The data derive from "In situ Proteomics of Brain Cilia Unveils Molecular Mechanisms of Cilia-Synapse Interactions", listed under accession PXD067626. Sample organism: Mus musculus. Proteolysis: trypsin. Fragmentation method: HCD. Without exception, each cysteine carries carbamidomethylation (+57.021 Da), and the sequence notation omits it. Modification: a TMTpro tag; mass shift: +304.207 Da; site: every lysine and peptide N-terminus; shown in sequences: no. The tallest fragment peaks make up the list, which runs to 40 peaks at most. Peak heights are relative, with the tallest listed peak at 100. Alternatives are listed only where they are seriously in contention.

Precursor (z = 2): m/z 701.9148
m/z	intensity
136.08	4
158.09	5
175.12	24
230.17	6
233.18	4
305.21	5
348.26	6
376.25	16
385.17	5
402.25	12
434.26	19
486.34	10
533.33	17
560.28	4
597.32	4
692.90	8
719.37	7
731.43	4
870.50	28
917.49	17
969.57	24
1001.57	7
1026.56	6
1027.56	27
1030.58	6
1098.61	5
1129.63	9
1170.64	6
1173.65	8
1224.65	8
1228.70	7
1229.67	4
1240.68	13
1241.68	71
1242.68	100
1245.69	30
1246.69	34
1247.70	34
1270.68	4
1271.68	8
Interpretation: EVPTGEIVVR
P(correct): 99%
PTMs: only the fixed ones
Chemical formula: C56[13C]7H108N14[15N]2O19
Explained intensity: 31%
Bond coverage: 7 of 9
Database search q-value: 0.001
From protein: Intersectin-1 (Itsn1, Q9Z0R4)
Position in protein: 1696-1705
Residues whose order the peaks leave open: P3-T4, G5-E6
Identified fragments:
136.08	4	?
158.09	5	y1-NH3
175.12	24	y1
230.17	6	?
233.18	4	?
305.21	5	intact tag
348.26	6	?
376.25	16	?
385.17	5	int. PTGE
402.25	12	?
434.26	19	b1
486.34	10	y4
533.33	17	b2
560.28	4	?
597.32	4	int. PTGEIV
692.90	8	precursor-H2O++
719.37	7	?
731.43	4	b4
870.50	28	y8
917.49	17	b6
969.57	24	y9
1001.57	7	?
1026.56	6	?
1027.56	27	?
1030.58	6	b7
1098.61	5	?
1129.63	9	b8
1170.64	6	?
1173.65	8	?
1224.65	8	?
1228.70	7	b9
1229.67	4	?
1240.68	13	?
1241.68	71	?
1242.68	100	?
1245.69	30	?
1246.69	34	?
1247.70	34	?
1270.68	4	?
1271.68	8	?